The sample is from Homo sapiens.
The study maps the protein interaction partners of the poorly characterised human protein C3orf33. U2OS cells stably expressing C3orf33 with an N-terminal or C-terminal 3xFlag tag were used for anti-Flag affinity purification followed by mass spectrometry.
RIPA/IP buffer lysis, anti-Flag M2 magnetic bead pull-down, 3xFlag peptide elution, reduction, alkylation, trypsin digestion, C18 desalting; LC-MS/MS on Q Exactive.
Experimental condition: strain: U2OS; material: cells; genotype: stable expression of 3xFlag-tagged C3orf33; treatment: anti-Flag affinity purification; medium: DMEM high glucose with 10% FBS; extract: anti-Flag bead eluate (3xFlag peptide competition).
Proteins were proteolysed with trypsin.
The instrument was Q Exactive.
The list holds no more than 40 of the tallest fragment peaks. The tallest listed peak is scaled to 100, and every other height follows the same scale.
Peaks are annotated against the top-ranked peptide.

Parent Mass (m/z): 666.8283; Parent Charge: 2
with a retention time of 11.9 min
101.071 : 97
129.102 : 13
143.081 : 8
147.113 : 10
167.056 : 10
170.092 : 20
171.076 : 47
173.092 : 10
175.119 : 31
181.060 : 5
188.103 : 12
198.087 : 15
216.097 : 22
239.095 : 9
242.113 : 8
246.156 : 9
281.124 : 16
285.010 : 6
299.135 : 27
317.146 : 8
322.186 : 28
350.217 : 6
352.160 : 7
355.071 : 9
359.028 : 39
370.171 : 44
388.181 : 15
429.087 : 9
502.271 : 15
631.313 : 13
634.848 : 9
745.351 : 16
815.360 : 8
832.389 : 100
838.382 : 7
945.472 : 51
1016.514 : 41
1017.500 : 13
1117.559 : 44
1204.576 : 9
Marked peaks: 175.12 [y1 +R], 246.16 [y2 +A], 502.27 [y4 +QQ], 631.31 [y5 +E], 745.35 [y6 +N], 832.39 [y7 +S], 945.47 [y8 +L], 1016.51 [y9 +A], 1117.56 [y10 +T], 1204.58 [y11 +S], 216.10 [b2 +[Carbamidomethyl]-AS], 317.15 [b3 +T], 388.18 [b4 +A], 815.36 [y7-NH3], 198.09 [b2-H2O], 299.14 [b3-H2O], 370.17 [b4-H2O], 101.07 [a1], 188.10 [a2], 173.09 [internal-TA]
Hits:
1) [Carbamidomethyl]-ASTALSNEQQAR (fairly confident, 85%)
Molecular formula: C52H89N19O22
Matched intensity: 68%
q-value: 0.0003
Protein: Nucleoprotein TPR (TPR, P12270)
Residues: 1054-1065
Taxon: Homo sapiens
Residues whose order the peaks leave open: none